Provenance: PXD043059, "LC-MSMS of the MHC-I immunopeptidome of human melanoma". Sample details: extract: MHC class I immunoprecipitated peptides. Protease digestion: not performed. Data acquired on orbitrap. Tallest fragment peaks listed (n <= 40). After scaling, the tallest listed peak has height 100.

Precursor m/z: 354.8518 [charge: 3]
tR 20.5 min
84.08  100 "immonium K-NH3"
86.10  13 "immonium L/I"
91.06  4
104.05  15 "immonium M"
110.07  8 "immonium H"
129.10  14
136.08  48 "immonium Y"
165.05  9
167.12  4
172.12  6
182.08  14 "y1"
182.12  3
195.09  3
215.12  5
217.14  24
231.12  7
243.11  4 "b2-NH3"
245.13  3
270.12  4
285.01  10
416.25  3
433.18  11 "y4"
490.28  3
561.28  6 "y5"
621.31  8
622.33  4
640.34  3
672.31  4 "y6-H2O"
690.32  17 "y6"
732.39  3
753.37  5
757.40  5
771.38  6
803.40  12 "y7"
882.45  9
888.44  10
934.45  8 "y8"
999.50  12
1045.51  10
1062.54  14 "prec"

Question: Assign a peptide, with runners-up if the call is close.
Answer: KMIEKHGGY, 99%

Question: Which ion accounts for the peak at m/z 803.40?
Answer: m/z 803.40 represents y7, namely the last 7 residues (IEKHGGY), charge 1+.

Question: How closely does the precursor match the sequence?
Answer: Against the calculated m/z of 354.8515, the error is +0.7 ppm.

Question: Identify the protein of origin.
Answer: Importin-7 (IPO7, O95373), residues 1009 to 1017.